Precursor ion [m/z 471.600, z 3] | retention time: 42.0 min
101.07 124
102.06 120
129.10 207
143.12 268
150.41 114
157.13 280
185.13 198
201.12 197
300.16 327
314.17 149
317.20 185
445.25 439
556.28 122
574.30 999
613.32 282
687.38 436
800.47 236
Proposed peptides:
1) ALDIAEILEQARA (99%)
Modifications: none
Calculated monoisotopic mass: 1411.7671 Da
Intensity explained: 83%
Bond coverage: 7 of 12
Protein's organism: Acididesulfobacillus acetoxydans
What each peak is:
101.07 124 immonium Q
102.06 120 immonium E
129.10 207 ?
143.12 268 ?
150.41 114 ?
157.13 280 a2
185.13 198 b2
201.12 197 ?
300.16 327 b3
314.17 149 internal-IAE
317.20 185 y3
445.25 439 y4
556.28 122 y5-H2O
574.30 999 y5
613.32 282 b6
687.38 436 y6
800.47 236 y7

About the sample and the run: organism=Acididesulfobacillus acetoxydans. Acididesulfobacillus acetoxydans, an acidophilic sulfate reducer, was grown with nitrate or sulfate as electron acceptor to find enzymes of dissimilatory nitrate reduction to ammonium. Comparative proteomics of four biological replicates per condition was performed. Sample details: strain: DSM 29876; material: cells; medium: anoxic basal medium with glycerol and yeast extract; time: mid-exponential phase; treatment: sulfate as electron acceptor (20 mM sulfate). For digestion, trypsin was used. Tandem mass spectra were obtained on Orbitrap Exploris 480 by means of HCD fragmentation.